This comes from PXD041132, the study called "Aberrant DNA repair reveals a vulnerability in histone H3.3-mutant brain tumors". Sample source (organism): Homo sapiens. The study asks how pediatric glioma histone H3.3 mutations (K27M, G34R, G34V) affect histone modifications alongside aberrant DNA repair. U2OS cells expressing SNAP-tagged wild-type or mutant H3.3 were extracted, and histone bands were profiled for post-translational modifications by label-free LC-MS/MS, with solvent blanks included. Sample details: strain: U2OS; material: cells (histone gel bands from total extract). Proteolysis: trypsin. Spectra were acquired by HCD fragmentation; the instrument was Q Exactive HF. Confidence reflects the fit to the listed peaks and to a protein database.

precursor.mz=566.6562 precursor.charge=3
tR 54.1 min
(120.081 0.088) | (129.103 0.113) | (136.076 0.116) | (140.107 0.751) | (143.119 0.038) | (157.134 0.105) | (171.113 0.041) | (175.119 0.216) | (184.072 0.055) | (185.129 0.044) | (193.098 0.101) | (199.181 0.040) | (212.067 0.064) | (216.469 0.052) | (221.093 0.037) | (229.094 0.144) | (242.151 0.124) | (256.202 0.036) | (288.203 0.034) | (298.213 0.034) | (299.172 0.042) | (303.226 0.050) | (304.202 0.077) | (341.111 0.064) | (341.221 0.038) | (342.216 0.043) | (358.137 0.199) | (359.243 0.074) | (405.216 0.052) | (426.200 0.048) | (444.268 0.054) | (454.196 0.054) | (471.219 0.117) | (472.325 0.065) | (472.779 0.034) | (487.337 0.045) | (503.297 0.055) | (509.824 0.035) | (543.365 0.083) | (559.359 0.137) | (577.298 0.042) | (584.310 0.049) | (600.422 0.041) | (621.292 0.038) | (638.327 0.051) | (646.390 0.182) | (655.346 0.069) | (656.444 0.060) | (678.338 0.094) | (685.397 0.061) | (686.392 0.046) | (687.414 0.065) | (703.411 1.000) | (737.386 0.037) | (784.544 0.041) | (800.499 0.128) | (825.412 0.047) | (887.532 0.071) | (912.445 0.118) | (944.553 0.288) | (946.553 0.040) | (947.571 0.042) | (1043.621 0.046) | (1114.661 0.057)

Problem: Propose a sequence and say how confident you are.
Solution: NNELIAVGK(prop)GSSLK(prop)R (fairly high)

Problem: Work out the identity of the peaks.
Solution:
y1 +R	175.12
y2 +K(prop)	359.24
y3 +L	472.33
y4 +S	559.36
y5 +S	646.39
y6 +G	703.41
y7 +K(prop)	887.53
y7²⁺	444.27
y8 +G	944.55
y8²⁺	472.78
y9 +V	1043.62
y10 +A	1114.66
b2 +NN	229.09
b3 +E	358.14
b4 +L	471.22
b5 +I	584.31
b6 +A	655.35
y2-NH3	342.22
y6-H2O	685.40
y6-NH3	686.39
b2-NH3	212.07
b3-NH3	341.11
b4-NH3	454.20
b7-NH3	737.39
AV-CO internal	143.12
IA-CO internal	157.13
AV internal	171.11
IA internal	185.13
GK(prop) internal	242.15
LK(prop) internal	298.21
GK(prop)G internal	299.17
VGK(prop) internal	341.22

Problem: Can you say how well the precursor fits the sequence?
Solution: Theoretical m/z 566.6563; mass error -0.2 ppm.

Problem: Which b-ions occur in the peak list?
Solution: b2, b3, b4, b5 and b6.